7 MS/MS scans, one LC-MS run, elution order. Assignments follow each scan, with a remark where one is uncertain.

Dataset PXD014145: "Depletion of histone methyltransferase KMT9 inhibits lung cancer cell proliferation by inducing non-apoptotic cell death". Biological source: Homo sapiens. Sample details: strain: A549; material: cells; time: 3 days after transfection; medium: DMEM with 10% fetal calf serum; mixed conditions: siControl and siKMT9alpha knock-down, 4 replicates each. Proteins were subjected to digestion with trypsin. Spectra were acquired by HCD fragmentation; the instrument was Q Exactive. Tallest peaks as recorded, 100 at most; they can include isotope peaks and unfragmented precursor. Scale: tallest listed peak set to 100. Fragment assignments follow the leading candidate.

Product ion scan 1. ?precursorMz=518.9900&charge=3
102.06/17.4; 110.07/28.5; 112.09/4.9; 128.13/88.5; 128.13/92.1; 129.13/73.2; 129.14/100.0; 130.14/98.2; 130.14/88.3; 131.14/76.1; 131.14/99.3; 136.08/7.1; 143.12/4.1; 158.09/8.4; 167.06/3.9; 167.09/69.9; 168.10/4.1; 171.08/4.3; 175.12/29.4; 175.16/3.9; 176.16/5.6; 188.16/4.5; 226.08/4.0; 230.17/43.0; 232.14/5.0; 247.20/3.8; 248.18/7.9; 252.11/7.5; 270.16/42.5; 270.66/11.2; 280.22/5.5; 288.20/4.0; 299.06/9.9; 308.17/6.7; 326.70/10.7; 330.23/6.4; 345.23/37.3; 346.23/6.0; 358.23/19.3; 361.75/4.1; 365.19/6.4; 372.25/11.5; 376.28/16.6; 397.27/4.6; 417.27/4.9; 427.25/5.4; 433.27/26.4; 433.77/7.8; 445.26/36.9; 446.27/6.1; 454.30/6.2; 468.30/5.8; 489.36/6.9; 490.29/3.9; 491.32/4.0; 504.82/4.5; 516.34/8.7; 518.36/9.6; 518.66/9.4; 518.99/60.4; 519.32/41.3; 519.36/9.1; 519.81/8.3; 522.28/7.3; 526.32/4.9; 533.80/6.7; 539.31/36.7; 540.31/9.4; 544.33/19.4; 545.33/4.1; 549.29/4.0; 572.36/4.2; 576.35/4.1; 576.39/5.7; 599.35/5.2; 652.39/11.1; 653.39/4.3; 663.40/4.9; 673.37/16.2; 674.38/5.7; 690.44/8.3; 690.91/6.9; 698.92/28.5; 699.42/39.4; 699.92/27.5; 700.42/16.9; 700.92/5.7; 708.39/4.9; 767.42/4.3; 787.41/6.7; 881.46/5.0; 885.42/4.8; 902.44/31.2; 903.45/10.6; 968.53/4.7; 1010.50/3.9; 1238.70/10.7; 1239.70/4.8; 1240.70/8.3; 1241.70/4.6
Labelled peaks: 376.28 y1 +K(+229.16) | 489.36 y2 +L | 576.39 y3 +S | 690.44 y4 +N | 968.53 y6 +YD | 433.27 b3^2+ +(+229.16)-K(+229.16)YD | 490.29 b4^2+ +N | 533.80 b5^2+ +S | 518.99 parent^3+ | 136.08 Imm-Y | 230.17 tag ion | 128.13 tag reporter | 128.13 tag reporter | 129.13 tag reporter | 129.14 tag reporter | 130.14 tag reporter | 130.14 tag reporter | 131.14 tag reporter | 131.14 tag reporter | 433.77 b3^2+ isotope | 519.32 parent^3+ isotope
Peptide candidates:
* (+229.16)-K(+229.16)YDNSLK(+229.16) | 0.85
Theoretical neutral mass: 1553.9386 Da; Explained intensity: 52%; Measured neutral mass: 1553.948 Da; Peptide ends: one end was not made by the enzyme; Residues the ladder does not order: Y2-D3

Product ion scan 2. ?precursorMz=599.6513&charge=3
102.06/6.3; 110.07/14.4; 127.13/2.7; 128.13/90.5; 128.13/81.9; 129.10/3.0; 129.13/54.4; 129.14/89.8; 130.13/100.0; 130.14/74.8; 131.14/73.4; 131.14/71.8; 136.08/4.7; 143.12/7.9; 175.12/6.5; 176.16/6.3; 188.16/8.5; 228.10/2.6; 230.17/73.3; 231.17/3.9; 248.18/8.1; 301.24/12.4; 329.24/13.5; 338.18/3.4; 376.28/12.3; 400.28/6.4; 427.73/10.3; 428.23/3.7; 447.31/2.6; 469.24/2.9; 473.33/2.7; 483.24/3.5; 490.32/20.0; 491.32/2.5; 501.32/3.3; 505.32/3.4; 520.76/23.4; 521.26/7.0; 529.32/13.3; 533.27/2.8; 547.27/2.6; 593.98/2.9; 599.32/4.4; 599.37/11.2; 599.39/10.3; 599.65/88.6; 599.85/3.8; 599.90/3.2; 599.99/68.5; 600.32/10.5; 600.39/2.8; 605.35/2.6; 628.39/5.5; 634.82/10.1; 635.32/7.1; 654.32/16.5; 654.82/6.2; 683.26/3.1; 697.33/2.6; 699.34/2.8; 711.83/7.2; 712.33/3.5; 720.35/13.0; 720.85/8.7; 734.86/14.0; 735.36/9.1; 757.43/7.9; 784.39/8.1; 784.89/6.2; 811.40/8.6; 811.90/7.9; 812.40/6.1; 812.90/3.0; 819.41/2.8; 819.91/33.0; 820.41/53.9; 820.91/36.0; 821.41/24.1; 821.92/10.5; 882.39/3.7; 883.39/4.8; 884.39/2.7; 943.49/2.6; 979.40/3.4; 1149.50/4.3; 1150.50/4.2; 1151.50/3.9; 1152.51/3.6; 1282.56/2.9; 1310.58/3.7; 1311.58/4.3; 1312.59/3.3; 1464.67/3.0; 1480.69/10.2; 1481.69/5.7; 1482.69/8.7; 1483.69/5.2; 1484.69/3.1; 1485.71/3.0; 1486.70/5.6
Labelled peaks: 376.28 y1 +K(+229.16) | 490.32 y2 +N | 605.35 y3 +D | 520.76 y7^2+ | 634.82 y9^2+ +VE | 699.34 y10^2+ +E | 734.86 y11^2+ +A | 329.24 b1 +(+229.16)-V | 400.28 b2 +A | 529.32 b3 +E | 628.39 b4 +V | 757.43 b5 +E | 483.24 y6-18^2+ | 301.24 a1 | 501.32 a3 | 600.39 a4 | 593.98 parent-17^3+ | 599.65 parent^3+ | 102.06 Imm-E | 230.17 tag ion | 127.13 tag reporter | 128.13 tag reporter | 128.13 tag reporter | 129.13 tag reporter | 129.14 tag reporter | 130.13 tag reporter | 130.14 tag reporter | 131.14 tag reporter | 131.14 tag reporter | 231.17 tag ion isotope | 491.32 y2 isotope | 521.26 y7^2+ isotope | 599.99 parent^3+ isotope | 600.32 parent^3+ 2nd isotope | 635.32 y9^2+ isotope | 735.36 y11^2+ isotope
Peptide candidates:
* (+229.16)-VAEVEGEQVDNK(+229.16) with a sodium ion in place of a proton (+21.982 Da) (unlocalised) | 0.90
Measured neutral mass: 1795.932 Da

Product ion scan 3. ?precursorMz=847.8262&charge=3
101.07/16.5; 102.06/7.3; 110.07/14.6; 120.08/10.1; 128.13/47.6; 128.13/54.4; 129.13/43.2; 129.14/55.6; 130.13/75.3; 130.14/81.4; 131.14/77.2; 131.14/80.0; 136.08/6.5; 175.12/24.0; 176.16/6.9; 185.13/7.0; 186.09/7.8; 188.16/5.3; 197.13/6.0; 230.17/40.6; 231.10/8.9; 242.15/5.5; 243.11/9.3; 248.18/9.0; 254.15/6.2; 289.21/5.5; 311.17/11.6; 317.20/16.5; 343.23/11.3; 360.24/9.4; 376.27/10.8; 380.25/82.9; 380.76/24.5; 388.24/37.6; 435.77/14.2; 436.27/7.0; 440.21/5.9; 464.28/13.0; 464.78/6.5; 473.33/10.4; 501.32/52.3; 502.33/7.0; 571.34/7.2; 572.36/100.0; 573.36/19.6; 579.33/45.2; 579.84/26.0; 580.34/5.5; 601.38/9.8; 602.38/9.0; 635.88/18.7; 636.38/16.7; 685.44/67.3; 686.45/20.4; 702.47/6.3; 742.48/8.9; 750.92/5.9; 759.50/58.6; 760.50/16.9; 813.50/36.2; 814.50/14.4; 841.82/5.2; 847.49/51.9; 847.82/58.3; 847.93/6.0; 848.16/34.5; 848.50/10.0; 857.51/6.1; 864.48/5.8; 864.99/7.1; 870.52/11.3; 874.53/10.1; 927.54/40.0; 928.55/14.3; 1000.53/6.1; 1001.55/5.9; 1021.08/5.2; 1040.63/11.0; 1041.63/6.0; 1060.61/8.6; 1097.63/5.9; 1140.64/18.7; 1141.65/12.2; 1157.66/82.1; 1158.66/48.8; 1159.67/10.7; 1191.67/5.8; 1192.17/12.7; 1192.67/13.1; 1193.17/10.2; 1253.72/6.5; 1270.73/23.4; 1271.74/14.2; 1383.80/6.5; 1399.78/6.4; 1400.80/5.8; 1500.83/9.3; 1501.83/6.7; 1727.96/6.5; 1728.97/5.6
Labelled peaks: 175.12 y1 +R | 759.50 y5 | 380.25 y5^2+ | 874.53 y6 +D | 1060.61 y7 +W | 1157.66 y8 +P | 579.33 y8^2+ | 635.88 y9^2+ +L | 1399.78 y10 +E | 1500.83 y11 +T | 750.92 y11^2+ | 1727.96 y14 +GGL | 864.48 y14^2+ | 317.20 b1 +(+229.16)-S | 388.24 b2 +A | 501.32 b3 +I | 572.36 b4 +A | 685.44 b5 +I | 813.50 b6 +Q | 870.52 b7 +G | 927.54 b8 +G | 1040.63 b9 +L | 1383.80 b12 +TEL | 742.48 y5-17 | 857.51 y6-17 | 1140.64 y8-17 | 289.21 a1 | 360.24 a2 | 473.33 a3 | 847.49 parent^3+ | 1270.73 parent^2+ | 185.13 int. AI | 186.09 int. QG | 231.10 int. TE | 242.15 int. IQ | 243.11 int. QGG | 101.07 Imm-Q | 102.06 Imm-E | 230.17 tag ion | 128.13 tag reporter | 128.13 tag reporter | 129.13 tag reporter | 129.14 tag reporter | 130.13 tag reporter | 130.14 tag reporter | 131.14 tag reporter | 131.14 tag reporter | 380.76 y5^2+ isotope | 502.33 b3 isotope | 573.36 b4 isotope | 579.84 y8^2+ isotope | 580.34 y8^2+ 2nd isotope | 636.38 y9^2+ isotope | 686.45 b5 isotope | 760.50 y5 isotope | 814.50 b6 isotope | 847.82 parent^3+ isotope | 848.16 parent^3+ 2nd isotope | 848.50 parent^3+ 3rd isotope | 864.99 y14^2+ isotope | 928.55 b8 isotope | 1041.63 b9 isotope | 1158.66 y8 isotope | 1159.67 y8 2nd isotope | 1400.80 y10 isotope | 1501.83 y11 isotope | 1728.97 y14 isotope
Peptide candidates:
* (+229.16)-SAIAIQGGLTELPWDGGLK(+229.16)R at M+1 | 0.99
Theoretical neutral mass: 2539.4528 Da; Explained intensity: 87%; Measured neutral mass: 2540.457 Da (M+1 peak); Residues the ladder does not order: G16-K19

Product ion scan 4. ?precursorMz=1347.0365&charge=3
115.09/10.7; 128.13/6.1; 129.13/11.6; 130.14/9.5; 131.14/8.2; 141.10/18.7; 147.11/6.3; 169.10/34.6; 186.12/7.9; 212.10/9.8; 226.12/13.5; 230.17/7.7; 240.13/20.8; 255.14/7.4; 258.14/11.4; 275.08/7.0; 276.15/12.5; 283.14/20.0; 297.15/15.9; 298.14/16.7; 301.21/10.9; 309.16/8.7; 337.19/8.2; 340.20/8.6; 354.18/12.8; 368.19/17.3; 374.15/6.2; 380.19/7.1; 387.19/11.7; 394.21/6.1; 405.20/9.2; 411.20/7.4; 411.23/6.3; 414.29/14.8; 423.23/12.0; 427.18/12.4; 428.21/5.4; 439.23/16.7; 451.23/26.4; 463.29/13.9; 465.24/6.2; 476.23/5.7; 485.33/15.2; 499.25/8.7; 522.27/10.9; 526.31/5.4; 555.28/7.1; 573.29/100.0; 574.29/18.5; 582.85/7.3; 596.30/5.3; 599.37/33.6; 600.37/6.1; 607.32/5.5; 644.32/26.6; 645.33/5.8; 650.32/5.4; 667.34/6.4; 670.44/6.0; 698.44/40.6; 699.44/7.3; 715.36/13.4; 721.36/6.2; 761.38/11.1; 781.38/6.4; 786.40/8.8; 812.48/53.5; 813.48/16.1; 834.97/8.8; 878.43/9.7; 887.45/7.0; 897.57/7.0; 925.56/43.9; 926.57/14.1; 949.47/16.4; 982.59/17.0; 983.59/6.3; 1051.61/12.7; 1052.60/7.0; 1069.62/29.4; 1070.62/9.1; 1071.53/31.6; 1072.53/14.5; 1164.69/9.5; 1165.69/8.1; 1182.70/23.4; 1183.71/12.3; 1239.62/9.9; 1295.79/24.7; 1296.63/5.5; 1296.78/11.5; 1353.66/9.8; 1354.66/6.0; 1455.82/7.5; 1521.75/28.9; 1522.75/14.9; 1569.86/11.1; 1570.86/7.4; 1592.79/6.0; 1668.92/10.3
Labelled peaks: 301.21 b1 +(+229.16)-A | 698.44 b6 | 812.48 b7 +N | 925.56 b8 +L | 670.44 a6 | 897.57 a8 | 230.17 tag ion | 128.13 tag reporter | 129.13 tag reporter | 130.14 tag reporter | 131.14 tag reporter | 699.44 b6 isotope | 813.48 b7 isotope | 926.57 b8 isotope
Peptide candidates:
* (+229.16)-AGGLGINLATADTVIIYDSDWNPHNDIQAFSRAHR at M+1 | 0.50
* (+229.16)-AGGLGINLATADTVIIYDSDWNPHN(+0.98)DIQAFSRAHR | 0.05
Measured neutral mass: 4038.088 Da (M+1 peak)

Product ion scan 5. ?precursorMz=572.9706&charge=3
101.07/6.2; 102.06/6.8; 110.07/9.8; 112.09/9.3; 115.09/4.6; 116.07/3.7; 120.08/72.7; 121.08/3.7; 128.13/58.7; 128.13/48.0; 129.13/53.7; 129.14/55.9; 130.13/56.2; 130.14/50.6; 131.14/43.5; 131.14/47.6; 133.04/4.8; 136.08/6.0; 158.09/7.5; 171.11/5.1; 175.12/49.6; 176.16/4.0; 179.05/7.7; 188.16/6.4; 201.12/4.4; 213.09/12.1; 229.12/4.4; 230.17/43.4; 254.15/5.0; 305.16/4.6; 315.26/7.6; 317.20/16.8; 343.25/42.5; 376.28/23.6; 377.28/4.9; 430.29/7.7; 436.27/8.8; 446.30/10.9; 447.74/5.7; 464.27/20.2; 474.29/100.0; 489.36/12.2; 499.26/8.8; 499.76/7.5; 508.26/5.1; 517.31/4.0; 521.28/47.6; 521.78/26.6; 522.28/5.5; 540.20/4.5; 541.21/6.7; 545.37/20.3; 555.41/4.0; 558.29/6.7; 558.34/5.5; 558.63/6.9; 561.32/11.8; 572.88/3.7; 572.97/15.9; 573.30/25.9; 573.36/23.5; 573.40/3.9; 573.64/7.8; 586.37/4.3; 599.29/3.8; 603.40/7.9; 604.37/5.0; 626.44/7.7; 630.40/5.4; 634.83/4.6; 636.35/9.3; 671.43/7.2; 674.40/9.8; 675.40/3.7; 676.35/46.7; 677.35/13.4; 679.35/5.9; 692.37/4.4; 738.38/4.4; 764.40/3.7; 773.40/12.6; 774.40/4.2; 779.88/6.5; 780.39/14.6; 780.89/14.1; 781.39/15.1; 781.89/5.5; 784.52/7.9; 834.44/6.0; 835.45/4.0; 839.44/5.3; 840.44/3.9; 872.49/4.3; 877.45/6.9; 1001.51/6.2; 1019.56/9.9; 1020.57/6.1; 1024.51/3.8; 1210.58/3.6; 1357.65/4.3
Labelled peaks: 175.12 y1 +R | 674.40 y6 | 872.49 y8 +PT | 1019.56 y9 +F | 317.20 b1 +(+229.16)-S | 464.27 b2 +F | 561.32 b3 +P | 158.09 y1-17 | 305.16 y2-17 | 436.27 a2 | 572.97 parent^3+ | 254.15 int. PGV | 112.09 Imm-R-17 | 120.08 Imm-F | 230.17 tag ion | 128.13 tag reporter | 128.13 tag reporter | 129.13 tag reporter | 129.14 tag reporter | 130.13 tag reporter | 130.14 tag reporter | 131.14 tag reporter | 131.14 tag reporter | 121.08 Imm-F isotope | 573.30 parent^3+ isotope | 573.64 parent^3+ 2nd isotope | 675.40 y6 isotope | 1020.57 y9 isotope
Peptide candidates:
* (+229.16)-SFPDFPTPGVVFR + a sodium ion in place of a proton (+21.982 Da) (site open) | 0.90
Measured neutral mass: 1715.890 Da

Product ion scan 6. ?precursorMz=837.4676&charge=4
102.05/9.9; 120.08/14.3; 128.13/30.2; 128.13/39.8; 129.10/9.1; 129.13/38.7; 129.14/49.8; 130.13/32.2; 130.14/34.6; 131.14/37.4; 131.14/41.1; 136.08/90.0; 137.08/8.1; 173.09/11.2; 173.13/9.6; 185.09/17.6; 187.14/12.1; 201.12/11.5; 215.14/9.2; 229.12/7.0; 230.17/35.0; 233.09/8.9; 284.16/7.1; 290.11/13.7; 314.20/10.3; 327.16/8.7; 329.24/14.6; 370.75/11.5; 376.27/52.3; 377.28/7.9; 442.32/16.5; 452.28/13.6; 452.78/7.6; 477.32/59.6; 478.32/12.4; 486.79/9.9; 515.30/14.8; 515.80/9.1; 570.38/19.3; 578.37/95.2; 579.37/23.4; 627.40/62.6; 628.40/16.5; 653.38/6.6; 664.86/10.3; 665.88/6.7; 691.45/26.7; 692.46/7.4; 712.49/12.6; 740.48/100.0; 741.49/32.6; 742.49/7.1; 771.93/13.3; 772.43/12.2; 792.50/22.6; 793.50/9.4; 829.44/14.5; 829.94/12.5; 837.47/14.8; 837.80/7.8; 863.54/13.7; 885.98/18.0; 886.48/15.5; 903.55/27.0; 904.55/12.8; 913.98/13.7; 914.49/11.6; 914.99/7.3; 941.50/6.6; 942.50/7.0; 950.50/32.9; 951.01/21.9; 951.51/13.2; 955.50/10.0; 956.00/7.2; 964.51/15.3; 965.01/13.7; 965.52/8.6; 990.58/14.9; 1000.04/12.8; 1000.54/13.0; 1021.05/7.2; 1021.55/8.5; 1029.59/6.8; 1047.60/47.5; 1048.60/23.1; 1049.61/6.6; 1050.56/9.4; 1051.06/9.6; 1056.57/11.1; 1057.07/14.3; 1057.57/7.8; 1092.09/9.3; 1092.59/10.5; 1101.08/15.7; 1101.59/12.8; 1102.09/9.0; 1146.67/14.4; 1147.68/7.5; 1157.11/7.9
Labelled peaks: 376.27 y1 +K(+229.16) | 477.32 y2 +T | 578.37 y3 +T | 691.45 y4 +L | 792.50 y5 +T | 863.54 y6 +A | 664.86 y11^2+ | 771.93 y13^2+ +TL | 829.44 y14^2+ +D | 885.98 y15^2+ +L | 950.50 y16^2+ +E | 1000.04 y17^2+ +V | 1050.56 y18^2+ +T | 1101.08 y19^2+ +T | 329.24 b1 +(+229.16)-V | 442.32 b2 +I | 570.38 b3 +Q | 627.40 b4 +G | 740.48 b5 +L | 903.55 b6 +Y | 990.58 b7 +S | 1047.60 b8 +G | 1146.67 b9 +V | 941.50 y16-18^2+ | 1092.09 y19-18^2+ | 1029.59 b8-18 | 712.49 a5 | 837.47 parent^4+ | 173.09 int. TA | 173.13 int. VT-28 | 187.14 int. TL-28 | 201.12 int. VT | 215.14 int. TL | 229.12 int. VE | 102.05 Imm-E | 136.08 Imm-Y | 230.17 tag ion | 128.13 tag reporter | 128.13 tag reporter | 129.13 tag reporter | 129.14 tag reporter | 130.13 tag reporter | 130.14 tag reporter | 131.14 tag reporter | 131.14 tag reporter | 137.08 Imm-Y isotope | 377.28 y1 isotope | 478.32 y2 isotope | 579.37 y3 isotope | 628.40 b4 isotope | 692.46 y4 isotope | 741.49 b5 isotope | 742.49 b5 2nd isotope | 772.43 y13^2+ isotope | 793.50 y5 isotope | 829.94 y14^2+ isotope | 886.48 y15^2+ isotope | 904.55 b6 isotope | 951.01 y16^2+ isotope | 951.51 y16^2+ 2nd isotope | 1000.54 y17^2+ isotope | 1048.60 b8 isotope | 1049.61 b8 2nd isotope | 1051.06 y18^2+ isotope | 1092.59 y19-18^2+ isotope | 1101.59 y19^2+ isotope | 1102.09 y19^2+ 2nd isotope | 1147.68 b9 isotope
Peptide candidates:
* (+229.16)-VIQGLYSGVTTVELDTLAAETAATLTTK(+229.16) with a sodium ion in place of a proton (+21.982 Da) (unlocalised) | 0.90
Measured neutral mass: 3345.841 Da

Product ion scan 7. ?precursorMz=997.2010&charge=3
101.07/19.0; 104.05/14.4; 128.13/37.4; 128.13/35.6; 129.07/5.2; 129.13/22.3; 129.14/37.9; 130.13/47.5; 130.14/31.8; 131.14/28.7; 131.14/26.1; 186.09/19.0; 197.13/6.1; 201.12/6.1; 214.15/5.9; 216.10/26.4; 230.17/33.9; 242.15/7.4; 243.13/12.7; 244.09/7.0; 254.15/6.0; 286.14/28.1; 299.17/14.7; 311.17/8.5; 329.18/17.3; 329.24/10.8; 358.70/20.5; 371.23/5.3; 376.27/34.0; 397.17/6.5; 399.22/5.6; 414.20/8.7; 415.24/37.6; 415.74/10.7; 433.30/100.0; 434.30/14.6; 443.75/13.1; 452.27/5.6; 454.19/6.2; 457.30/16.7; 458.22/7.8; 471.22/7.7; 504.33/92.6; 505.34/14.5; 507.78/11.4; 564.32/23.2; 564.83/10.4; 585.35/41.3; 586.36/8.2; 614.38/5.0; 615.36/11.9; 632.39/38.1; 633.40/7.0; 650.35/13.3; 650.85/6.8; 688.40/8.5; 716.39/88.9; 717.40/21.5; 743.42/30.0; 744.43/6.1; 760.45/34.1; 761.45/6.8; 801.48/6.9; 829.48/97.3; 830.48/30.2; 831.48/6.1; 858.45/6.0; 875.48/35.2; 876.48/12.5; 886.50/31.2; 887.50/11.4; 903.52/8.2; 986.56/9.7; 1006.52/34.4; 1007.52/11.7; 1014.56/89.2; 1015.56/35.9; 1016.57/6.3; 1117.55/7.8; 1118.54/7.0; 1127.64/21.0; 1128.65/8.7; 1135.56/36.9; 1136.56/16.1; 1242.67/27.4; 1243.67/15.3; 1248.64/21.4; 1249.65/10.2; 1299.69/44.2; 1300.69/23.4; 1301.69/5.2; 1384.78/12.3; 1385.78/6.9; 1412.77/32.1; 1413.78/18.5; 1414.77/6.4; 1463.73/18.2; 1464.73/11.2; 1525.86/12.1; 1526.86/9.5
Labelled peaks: 376.27 y1 +K(+229.16) | 433.30 y2 +G | 504.33 y3 +A | 632.39 y4 +Q | 760.45 y5 +Q | 875.48 y6 +D | 1006.52 y7 +M | 1135.56 y8 +E | 1248.64 y9 +L | 1463.73 y11 +SQ | 329.24 b1 +(+229.16)-V | 457.30 b2 +Q | 585.35 b3 +Q | 716.39 b4 +M | 829.48 b5 +I | 886.50 b6 +G | 1014.56 b7 +Q | 1127.64 b8 +I | 1242.67 b9 +D | 1299.69 b10 +G | 1412.77 b11 +L | 1525.86 b12 +I | 614.38 y4-18 | 615.36 y4-17 | 743.42 y5-17 | 858.45 y6-17 | 1117.55 y8-18 | 688.40 a4 | 801.48 a5 | 986.56 a7 | 1384.78 a11 | 129.07 int. AG | 186.09 int. GQ | 201.12 int. IS | 214.15 int. QI-28 | 216.10 int. SQ | 242.15 int. QI | 243.13 int. LE | 244.09 int. DQ | 286.14 int. IDG | 299.17 int. IGQ | 311.17 int. ISQ-18 | 329.18 int. ISQ | 371.23 int. GLIS | 399.22 int. IDGL | 414.20 int. GQID | 458.22 int. SQLE | 101.07 Imm-Q | 104.05 Imm-M | 230.17 tag ion | 128.13 tag reporter | 128.13 tag reporter | 129.13 tag reporter | 129.14 tag reporter | 130.13 tag reporter | 130.14 tag reporter | 131.14 tag reporter | 131.14 tag reporter | 434.30 y2 isotope | 505.34 y3 isotope | 586.36 b3 isotope | 633.40 y4 isotope | 717.40 b4 isotope | 744.43 y5-17 isotope | 761.45 y5 isotope | 830.48 b5 isotope | 831.48 b5 2nd isotope | 876.48 y6 isotope | 887.50 b6 isotope | 1007.52 y7 isotope | 1015.56 b7 isotope | 1016.57 b7 2nd isotope | 1128.65 b8 isotope | 1136.56 y8 isotope | 1243.67 b9 isotope | 1249.65 y9 isotope | 1300.69 b10 isotope | 1301.69 b10 2nd isotope | 1385.78 a11 isotope | 1413.78 b11 isotope | 1414.77 b11 2nd isotope | 1464.73 y11 isotope | 1526.86 b12 isotope
Peptide candidates:
* (+229.16)-VQQMIGQIDGLISQLEMDQQAGK(+229.16) at M+1 | 0.99
Theoretical neutral mass: 2987.5826 Da; Explained intensity: 90%; Measured neutral mass: 2988.581 Da (M+1 peak); Residues the ladder does not order: S13-Q14